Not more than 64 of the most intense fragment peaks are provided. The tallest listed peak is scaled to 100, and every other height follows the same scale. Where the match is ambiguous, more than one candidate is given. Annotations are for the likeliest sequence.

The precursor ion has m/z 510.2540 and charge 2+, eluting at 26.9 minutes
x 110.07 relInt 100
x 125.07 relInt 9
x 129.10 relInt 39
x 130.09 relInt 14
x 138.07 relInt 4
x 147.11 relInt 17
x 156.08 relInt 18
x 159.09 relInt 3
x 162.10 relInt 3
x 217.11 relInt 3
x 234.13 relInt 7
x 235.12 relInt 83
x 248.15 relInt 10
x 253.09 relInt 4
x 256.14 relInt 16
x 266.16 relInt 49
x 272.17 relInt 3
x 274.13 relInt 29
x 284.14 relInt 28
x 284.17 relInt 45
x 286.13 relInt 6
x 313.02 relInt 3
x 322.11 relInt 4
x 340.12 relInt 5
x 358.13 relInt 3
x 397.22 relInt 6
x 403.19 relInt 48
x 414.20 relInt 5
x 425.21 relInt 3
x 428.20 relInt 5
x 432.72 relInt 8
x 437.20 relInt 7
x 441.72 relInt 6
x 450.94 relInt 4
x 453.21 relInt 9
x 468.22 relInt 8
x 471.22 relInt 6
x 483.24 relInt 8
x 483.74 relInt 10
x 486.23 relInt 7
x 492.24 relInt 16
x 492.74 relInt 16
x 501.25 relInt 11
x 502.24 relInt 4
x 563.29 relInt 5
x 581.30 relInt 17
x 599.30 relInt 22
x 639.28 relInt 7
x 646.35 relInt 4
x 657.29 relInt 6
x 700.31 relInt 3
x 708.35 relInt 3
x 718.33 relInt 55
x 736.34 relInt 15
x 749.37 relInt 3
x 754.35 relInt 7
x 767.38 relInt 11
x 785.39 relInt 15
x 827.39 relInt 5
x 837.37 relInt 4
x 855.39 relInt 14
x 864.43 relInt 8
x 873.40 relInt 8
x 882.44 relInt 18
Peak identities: 147.11 is y1 +K; 284.17 is y2 +H; 486.23 is y4 +SD; 785.39 is y6 +WL; 882.44 is y7 +P; 441.72 is y7++; 235.12 is b2 +HP; 736.34 is b6; 873.40 is b7 +H; 437.20 is b7++; 129.10 is y1-H2O; 130.09 is y1-NH3; 266.16 is y2-H2O; 468.22 is y4-H2O; 581.30 is y5-H2O; 767.38 is y6-H2O; 864.43 is y7-H2O; 432.72 is y7-H2O++; 217.11 is b2-H2O; 403.19 is b3-H2O; 718.33 is b6-H2O; 855.39 is b7-H2O; 428.20 is b7-H2O++; 501.25 is precursor-H2O++; 253.09 is int. DH; 256.14 is int. PW-CO; 284.14 is int. PW; 322.11 is int. SDH-H2O; 340.12 is int. SDH; 397.22 is int. PWL; 453.21 is int. LSDH; 110.07 is imm. H; 159.09 is imm. W
Putative peptide: HPWLSDHK, 0.99
Mods: none; Elemental formula: C47H66N14O12; Share of listed intensity explained: 74%; From protein: Myosin light chain kinase family member 4 (MYLK4, Q86YV6); Taxon: Homo sapiens; Stretches of unproven order: W3-L4, S5-D6

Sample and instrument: The biological source of the sample is Homo sapiens. The sample was digested using trypsin. Ion dissociation was performed by HCD.